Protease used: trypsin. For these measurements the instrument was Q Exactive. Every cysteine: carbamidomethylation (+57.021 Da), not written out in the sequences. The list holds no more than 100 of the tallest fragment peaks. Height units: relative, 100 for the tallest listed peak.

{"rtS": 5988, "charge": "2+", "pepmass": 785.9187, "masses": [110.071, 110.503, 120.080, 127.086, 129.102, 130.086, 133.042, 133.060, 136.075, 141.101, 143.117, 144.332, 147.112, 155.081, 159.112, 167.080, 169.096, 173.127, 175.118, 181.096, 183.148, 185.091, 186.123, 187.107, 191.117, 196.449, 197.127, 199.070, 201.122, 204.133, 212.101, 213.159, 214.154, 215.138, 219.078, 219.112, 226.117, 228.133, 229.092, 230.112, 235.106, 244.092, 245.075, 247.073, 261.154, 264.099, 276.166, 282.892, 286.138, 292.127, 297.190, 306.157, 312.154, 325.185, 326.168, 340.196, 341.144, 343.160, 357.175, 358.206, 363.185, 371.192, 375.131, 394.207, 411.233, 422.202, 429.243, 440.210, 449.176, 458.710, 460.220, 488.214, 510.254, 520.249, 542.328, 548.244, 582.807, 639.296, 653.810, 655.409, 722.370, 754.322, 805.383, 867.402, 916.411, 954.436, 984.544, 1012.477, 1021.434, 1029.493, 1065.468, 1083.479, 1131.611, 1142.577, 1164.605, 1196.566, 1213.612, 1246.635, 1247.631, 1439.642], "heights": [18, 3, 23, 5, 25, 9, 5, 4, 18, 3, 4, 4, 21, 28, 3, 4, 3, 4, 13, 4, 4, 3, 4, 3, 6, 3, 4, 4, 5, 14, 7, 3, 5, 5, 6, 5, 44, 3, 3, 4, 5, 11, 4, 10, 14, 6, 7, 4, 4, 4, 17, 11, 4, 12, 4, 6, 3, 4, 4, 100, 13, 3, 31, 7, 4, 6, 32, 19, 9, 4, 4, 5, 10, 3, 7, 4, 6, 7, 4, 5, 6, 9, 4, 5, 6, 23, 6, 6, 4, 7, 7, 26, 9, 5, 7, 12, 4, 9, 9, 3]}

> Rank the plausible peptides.
  PGAVDFSNQLLAPGGK - 99%

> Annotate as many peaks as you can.
147.112 (y1) | 204.133 (y2) | 261.154 (y3) | 358.206 (y4) | 429.243 (y5) | 542.328 (y6) | 655.409 (y7) | 984.544 (y10) | 1131.611 (y11) | 1246.635 (y12) | 155.081 (b2) | 226.117 (b3) | 325.185 (b4) | 440.210 (b5) | 916.411 (b9) | 1029.493 (b10) | 1142.577 (b11) | 1213.612 (b12) | 129.102 (y1-H2O) | 130.086 (y1-NH3) | 186.123 (y2-H2O) | 187.107 (y2-NH3) | 340.196 (y4-H2O) | 422.202 (b5-H2O) | 1012.477 (b10-NH3) | 127.086 (a2) | 297.190 (a4) | 141.101 (int. AP-CO) | 169.096 (int. AP) | 212.101 (int. PGG) | 228.133 (int. GAV) | 235.106 (int. FS) | 286.138 (int. AVD) | 343.160 (int. GAVD) | 120.080 (imm(F)) | 1247.631 (y12 iso1)

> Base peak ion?
The signal at m/z 358.206 is annotated y4: the last 4 residues (PGGK), charge 1+.

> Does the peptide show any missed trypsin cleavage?
Zero missed sites.